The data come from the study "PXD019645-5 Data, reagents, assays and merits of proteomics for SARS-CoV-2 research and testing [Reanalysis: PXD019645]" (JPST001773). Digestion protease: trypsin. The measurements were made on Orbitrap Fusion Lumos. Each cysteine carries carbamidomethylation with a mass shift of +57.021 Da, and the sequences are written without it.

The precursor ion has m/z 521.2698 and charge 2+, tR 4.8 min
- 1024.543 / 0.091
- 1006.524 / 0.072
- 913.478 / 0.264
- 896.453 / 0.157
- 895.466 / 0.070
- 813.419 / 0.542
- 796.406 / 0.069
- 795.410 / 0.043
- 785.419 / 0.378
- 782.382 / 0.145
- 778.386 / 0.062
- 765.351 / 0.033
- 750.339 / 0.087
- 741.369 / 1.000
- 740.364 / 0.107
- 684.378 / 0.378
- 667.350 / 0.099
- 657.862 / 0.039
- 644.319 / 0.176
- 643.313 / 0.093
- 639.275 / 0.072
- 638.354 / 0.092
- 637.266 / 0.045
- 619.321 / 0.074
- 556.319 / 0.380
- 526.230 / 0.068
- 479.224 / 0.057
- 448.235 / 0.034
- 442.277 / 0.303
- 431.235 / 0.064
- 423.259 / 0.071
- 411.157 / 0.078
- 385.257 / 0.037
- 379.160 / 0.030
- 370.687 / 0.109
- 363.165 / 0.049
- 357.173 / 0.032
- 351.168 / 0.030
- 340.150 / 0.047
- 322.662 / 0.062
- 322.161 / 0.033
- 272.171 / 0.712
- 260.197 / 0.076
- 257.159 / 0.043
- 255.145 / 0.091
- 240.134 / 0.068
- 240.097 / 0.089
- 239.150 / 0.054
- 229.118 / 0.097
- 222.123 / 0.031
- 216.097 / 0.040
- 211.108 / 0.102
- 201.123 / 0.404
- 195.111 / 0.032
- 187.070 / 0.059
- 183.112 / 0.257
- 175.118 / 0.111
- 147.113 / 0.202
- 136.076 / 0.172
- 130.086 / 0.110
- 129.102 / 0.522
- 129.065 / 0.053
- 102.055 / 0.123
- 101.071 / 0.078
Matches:
- EVEQNGIPR (prob. 99%)
Formula: C43H72N14O16 | Mass error: -0.0 ppm | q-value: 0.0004 | Order not fixed by the main ion series: E1-V2
What each peak is:
- 1024.543 / 0.091 (n/a)
- 1006.524 / 0.072 (n/a)
- 913.478 / 0.264 (n/a)
- 896.453 / 0.157 (n/a)
- 895.466 / 0.070 (y8-17)
- 813.419 / 0.542 (y7)
- 796.406 / 0.069 (n/a)
- 795.410 / 0.043 (y7-18)
- 785.419 / 0.378 (n/a)
- 782.382 / 0.145 (n/a)
- 778.386 / 0.062 (n/a)
- 765.351 / 0.033 (n/a)
- 750.339 / 0.087 (n/a)
- 741.369 / 1.000 (n/a)
- 740.364 / 0.107 (n/a)
- 684.378 / 0.378 (y6)
- 667.350 / 0.099 (y6-17)
- 657.862 / 0.039 (n/a)
- 644.319 / 0.176 (n/a)
- 643.313 / 0.093 (n/a)
- 639.275 / 0.072 (b6-18)
- 638.354 / 0.092 (n/a)
- 637.266 / 0.045 (n/a)
- 619.321 / 0.074 (n/a)
- 556.319 / 0.380 (y5)
- 526.230 / 0.068 (n/a)
- 479.224 / 0.057 (n/a)
- 448.235 / 0.034 (y8-17^2+)
- 442.277 / 0.303 (y4)
- 431.235 / 0.064 (n/a)
- 423.259 / 0.071 (n/a)
- 411.157 / 0.078 (n/a)
- 385.257 / 0.037 (y3)
- 379.160 / 0.030 (n/a)
- 370.687 / 0.109 (n/a)
- 363.165 / 0.049 (n/a)
- 357.173 / 0.032 (n/a)
- 351.168 / 0.030 (n/a)
- 340.150 / 0.047 (b3-18)
- 322.662 / 0.062 (n/a)
- 322.161 / 0.033 (n/a)
- 272.171 / 0.712 (y2)
- 260.197 / 0.076 (n/a)
- 257.159 / 0.043 (n/a)
- 255.145 / 0.091 (y2-17)
- 240.134 / 0.068 (n/a)
- 240.097 / 0.089 (n/a)
- 239.150 / 0.054 (n/a)
- 229.118 / 0.097 (b2)
- 222.123 / 0.031 (n/a)
- 216.097 / 0.040 (n/a)
- 211.108 / 0.102 (b2-18)
- 201.123 / 0.404 (a2)
- 195.111 / 0.032 (n/a)
- 187.070 / 0.059 (n/a)
- 183.112 / 0.257 (n/a)
- 175.118 / 0.111 (y1)
- 147.113 / 0.202 (n/a)
- 136.076 / 0.172 (n/a)
- 130.086 / 0.110 (n/a)
- 129.102 / 0.522 (n/a)
- 129.065 / 0.053 (n/a)
- 102.055 / 0.123 (a1)
- 101.071 / 0.078 (immonium Q)